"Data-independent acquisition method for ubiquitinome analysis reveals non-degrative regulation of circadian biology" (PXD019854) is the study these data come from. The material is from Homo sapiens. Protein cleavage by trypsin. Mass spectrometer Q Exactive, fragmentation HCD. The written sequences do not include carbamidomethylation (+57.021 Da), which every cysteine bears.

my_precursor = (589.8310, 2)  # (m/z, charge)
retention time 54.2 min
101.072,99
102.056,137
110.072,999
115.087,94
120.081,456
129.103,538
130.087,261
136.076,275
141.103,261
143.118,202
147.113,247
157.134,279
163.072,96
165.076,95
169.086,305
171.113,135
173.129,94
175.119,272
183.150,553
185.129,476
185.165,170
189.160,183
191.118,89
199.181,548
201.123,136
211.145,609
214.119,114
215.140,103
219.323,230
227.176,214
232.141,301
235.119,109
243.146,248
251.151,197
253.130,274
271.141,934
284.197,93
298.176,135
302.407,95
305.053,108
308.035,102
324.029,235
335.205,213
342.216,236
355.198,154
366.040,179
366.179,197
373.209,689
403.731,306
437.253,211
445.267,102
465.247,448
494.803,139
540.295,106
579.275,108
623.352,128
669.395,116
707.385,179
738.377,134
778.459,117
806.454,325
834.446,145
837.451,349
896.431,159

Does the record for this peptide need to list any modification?
Yes, report a diglycine remnant of ubiquitin on K2.

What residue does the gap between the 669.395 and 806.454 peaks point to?
Difference 137.059, in line with histidine (H) (residue mass 137.059).

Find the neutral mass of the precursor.
A neutral mass of 1177.647 Da follows from (m/z − 1.00728) × 2.

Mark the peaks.
110.07 [immonium H] | 163.07 [y2] | 298.18 [internal PLS] | 335.21 [b5^2+] | 342.22 [b2] | 355.20 [y4-18] | 366.18 [internal DLH] | 373.21 [y4] | 403.73 [b6^2+] | 465.25 [internal VDLH] | 540.30 [y9^2+] | 623.35 [y6] | 669.40 [b5] | 738.38 [y7] | 778.46 [a6] | 806.45 [b6] | 837.45 [y8]

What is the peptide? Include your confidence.
VK(+114.04)VDLHPLSG
Reliability: 99%

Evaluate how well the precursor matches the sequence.
Error +1.6 ppm vs. calculated m/z 589.8300.

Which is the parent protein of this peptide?
SPRY domain-containing protein 3 (SPRYD3, Q8NCJ5), residues 433 to 442.

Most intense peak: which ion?
m/z 110.072 is labelled immonium H, which refers to the immonium ion of histidine.